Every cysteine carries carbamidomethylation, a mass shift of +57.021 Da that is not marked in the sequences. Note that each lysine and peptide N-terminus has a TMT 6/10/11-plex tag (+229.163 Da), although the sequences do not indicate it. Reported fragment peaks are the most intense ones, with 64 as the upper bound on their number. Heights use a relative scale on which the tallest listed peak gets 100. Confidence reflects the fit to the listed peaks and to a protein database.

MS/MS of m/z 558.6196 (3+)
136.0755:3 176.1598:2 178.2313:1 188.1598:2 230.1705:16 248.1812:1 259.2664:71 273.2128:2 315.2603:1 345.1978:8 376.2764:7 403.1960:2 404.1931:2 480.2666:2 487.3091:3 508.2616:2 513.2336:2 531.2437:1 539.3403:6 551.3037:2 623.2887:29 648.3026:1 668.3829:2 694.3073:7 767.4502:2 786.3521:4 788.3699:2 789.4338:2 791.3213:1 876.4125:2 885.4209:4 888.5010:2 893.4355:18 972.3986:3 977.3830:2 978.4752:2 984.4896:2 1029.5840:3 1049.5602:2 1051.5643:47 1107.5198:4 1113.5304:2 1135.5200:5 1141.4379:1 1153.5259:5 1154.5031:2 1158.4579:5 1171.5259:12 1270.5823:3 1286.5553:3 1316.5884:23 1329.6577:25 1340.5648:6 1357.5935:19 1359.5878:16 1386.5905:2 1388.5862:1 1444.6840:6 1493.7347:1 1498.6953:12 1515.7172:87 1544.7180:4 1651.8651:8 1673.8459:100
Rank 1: DYDYVVEYK with a sodium ion in place of a proton (+21.982 Da); the site is not settled (confidence 90%)
Protein match: Spore coat protein C (cotC, P07790)
Residues: 52-60
Assigned peaks:
| m/z | ion |
|---|---|
| 376.28 | y1 |
| 539.34 | y2 |
| 789.43 | y4 |
| 888.50 | y5 |
| 1051.56 | y6 |
| 1329.66 | y8 |
| 345.20 | b1 |
| 508.26 | b2 |
| 623.29 | b3 |
| 786.35 | b4 |
| 885.42 | b5 |
| 984.49 | b6 |
| 1135.52 | b7 |
| 480.27 | a2 |
| 1107.52 | a7 |
| 1673.85 | parent |
| 513.23 | int(YVVE(na)) |
| 136.08 | imm Y |
| 230.17 | tag ion |

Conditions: The sample was taken from Bacillus subtilis PY79. The protease used was trypsin. Analysis was carried out on Orbitrap Fusion.